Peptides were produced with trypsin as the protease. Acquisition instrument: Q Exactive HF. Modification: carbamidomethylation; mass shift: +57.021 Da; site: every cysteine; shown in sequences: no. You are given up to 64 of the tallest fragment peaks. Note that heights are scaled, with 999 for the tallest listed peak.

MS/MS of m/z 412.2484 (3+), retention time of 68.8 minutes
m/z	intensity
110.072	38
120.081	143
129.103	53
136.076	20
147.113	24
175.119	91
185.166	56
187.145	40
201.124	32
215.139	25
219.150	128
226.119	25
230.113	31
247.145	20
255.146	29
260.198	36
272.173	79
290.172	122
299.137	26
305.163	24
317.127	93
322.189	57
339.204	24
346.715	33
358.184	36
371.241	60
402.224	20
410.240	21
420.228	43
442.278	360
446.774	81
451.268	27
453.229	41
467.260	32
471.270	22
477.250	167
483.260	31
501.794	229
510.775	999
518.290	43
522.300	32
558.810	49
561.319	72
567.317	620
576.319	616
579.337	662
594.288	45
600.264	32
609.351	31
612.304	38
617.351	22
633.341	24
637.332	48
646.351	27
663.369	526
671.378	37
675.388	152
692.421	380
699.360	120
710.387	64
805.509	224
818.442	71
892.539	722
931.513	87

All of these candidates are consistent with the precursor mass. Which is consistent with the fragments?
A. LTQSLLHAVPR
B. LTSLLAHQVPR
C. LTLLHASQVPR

A
Matched b and y ions per candidate: 12 for A, 5 for B and 5 for C.

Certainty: confident
Marked peaks: 175.119 -> y1 +R, 272.173 -> y2 +P, 371.241 -> y3 +V, 442.278 -> y4 +A, 579.337 -> y5 +H, 290.172 -> y5^2, 692.421 -> y6 +L, 346.715 -> y6^2, 805.509 -> y7 +L, 892.539 -> y8 +S, 446.774 -> y8^2, 215.139 -> b2 +LT, 255.146 -> y2-17, 675.388 -> y6-17, 501.794 -> y9-18^2, 522.300 -> b10-17^2, 187.145 -> a2, 201.124 -> int SL, 230.113 -> int TQ, 322.189 -> int LHA, 451.268 -> int SLLH, 110.072 -> immonium H